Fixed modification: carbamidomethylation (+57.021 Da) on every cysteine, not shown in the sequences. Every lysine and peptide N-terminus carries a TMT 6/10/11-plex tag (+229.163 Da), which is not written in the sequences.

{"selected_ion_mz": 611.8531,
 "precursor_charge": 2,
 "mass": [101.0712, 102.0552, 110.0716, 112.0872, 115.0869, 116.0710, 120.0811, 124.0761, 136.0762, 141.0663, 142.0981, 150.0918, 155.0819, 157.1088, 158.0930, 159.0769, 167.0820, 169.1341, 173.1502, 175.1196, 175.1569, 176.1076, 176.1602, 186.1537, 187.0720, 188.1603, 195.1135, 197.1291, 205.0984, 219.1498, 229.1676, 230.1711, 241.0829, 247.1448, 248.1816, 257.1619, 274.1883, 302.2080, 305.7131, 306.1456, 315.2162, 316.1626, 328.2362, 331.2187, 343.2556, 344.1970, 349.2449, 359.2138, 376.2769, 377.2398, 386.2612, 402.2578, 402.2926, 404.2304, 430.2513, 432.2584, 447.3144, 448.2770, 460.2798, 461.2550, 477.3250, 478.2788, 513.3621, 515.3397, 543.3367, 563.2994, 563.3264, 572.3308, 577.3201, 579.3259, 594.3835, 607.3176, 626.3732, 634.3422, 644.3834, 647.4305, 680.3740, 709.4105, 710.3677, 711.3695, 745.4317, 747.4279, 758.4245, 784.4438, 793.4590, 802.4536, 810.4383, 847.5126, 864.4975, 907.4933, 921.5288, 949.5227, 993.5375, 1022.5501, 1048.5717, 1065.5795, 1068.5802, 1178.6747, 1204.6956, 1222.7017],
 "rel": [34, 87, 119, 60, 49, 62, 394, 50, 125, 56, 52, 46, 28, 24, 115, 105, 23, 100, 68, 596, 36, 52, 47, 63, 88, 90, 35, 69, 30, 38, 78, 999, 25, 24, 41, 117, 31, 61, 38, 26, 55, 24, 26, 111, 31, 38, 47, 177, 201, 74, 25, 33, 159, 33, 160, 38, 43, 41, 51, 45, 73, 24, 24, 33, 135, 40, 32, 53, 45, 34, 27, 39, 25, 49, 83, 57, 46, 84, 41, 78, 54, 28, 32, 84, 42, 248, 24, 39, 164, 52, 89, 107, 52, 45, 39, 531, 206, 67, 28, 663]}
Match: EALTTGFVR (confidence 0.99)
Modifications: only the fixed ones
Calculated monoisotopic mass: 1221.6920 Da
Share of listed intensity explained: 53%
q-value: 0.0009
Species: Homo sapiens
Precursor neutral mass: 1221.692 Da
Order taken from the database: none
Peak labels: 230.1711 (whole tag); 1222.7017 (parent); 175.1196 (y1); 120.0811 (F immonium); 802.4536 (b6); 359.2138 (b1); 864.4975 (y8); 430.2513 (b2); 543.3367 (b3); 257.1619 (y2-NH3); 158.0930 (y1-NH3); 331.2187 (a1); 949.5227 (b7); 921.5288 (a7); 102.0552 (E immonium); 784.4438 (b6-H2O); 644.3834 (b4); 112.0872 (R-NH3 immonium); 745.4317 (b5); 680.3740 (y6); 461.2550 (y4-NH3); 793.4590 (y7); 579.3259 (y5); 515.3397 (a3); 404.2304 (y3-NH3); 402.2578 (a2); 274.1883 (y2); 306.1456 (internal-TGF); 626.3732 (b4-H2O); 478.2788 (y4); 157.1088 (y1-H2O)

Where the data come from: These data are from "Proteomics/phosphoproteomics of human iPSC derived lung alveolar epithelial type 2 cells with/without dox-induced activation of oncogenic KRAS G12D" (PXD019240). This one is from Homo sapiens. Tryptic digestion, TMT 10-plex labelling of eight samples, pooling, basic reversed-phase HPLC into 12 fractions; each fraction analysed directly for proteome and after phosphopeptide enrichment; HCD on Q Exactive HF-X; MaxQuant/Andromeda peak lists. Cleavage enzyme: trypsin. The peptides were measured on Q Exactive HF-X. Peaks come from MaxQuant's processed lists, in which most multiply charged fragments are given as 1+.